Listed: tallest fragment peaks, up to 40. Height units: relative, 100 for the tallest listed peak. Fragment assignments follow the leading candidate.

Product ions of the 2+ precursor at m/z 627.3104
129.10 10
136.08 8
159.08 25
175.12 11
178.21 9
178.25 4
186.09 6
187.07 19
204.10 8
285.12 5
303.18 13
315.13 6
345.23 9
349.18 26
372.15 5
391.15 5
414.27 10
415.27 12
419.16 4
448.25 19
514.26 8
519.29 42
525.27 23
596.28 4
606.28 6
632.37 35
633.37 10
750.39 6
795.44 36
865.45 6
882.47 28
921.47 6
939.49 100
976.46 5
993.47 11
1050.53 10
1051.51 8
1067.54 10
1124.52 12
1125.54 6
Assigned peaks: no ion series assigned
Possible sequences: unidentified
Precursor neutral mass: 1252.606 Da

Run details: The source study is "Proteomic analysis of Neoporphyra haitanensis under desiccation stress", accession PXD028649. In terms of species, the sample is from Pyropia haitanensis. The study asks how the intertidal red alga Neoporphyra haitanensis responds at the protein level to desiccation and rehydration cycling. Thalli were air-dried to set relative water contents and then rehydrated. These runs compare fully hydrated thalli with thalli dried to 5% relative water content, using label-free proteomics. Sample conditions: material: thalli; treatment: desiccation to 5% relative water content. Protein digestion was performed with trypsin. Mass spectrometer Orbitrap Fusion Lumos, fragmentation HCD.